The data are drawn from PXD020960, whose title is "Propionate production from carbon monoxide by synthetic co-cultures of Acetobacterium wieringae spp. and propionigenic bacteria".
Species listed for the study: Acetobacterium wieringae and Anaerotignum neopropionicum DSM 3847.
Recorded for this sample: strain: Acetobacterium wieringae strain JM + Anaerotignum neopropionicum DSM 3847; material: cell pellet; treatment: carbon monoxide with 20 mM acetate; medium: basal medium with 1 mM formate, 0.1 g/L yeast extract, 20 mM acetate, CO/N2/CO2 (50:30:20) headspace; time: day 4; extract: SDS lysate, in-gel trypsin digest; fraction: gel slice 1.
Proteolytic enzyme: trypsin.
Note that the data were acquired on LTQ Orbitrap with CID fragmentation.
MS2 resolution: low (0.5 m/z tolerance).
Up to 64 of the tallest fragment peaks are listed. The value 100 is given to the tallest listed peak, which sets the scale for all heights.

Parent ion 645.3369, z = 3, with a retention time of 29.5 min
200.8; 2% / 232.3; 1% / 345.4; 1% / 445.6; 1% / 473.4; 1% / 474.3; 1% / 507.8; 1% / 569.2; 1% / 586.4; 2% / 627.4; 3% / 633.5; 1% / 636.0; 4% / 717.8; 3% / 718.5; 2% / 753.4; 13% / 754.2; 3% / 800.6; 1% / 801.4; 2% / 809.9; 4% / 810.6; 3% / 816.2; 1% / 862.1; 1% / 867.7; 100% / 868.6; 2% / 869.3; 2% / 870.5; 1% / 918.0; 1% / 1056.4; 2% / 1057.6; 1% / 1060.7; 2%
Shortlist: {"TVDIAEDEVTTLSDKGIK": "90%"}
Modified residues: none | Precursor mass error: -0.2 ppm | Backbone bonds with an ion: 3 of 17 | From protein: Copper amine oxidase-like N-terminal domain-containing protein (CLNEO_01590, A0A136WHZ4) | Location: 219-236 | Organism: Anaerotignum neopropionicum | Order not fixed by the main ion series: T1-V2, D3-I4, E6-K18
Labelled peaks:
200.8; 2% ? / 232.3; 1% ? / 345.4; 1% ? / 445.6; 1% ? / 473.4; 1% ? / 474.3; 1% ? / 507.8; 1% ? / 569.2; 1% ? / 586.4; 2% ? / 627.4; 3% ? / 633.5; 1% ? / 636.0; 4% ? / 717.8; 3% y13^2+ / 718.5; 2% ? / 753.4; 13% y14^2+ / 754.2; 3% ? / 800.6; 1% ? / 801.4; 2% ? / 809.9; 4% ? / 810.6; 3% ? / 816.2; 1% ? / 862.1; 1% ? / 867.7; 100% y16^2+ / 868.6; 2% ? / 869.3; 2% ? / 870.5; 1% ? / 918.0; 1% ? / 1056.4; 2% ? / 1057.6; 1% ? / 1060.7; 2% ?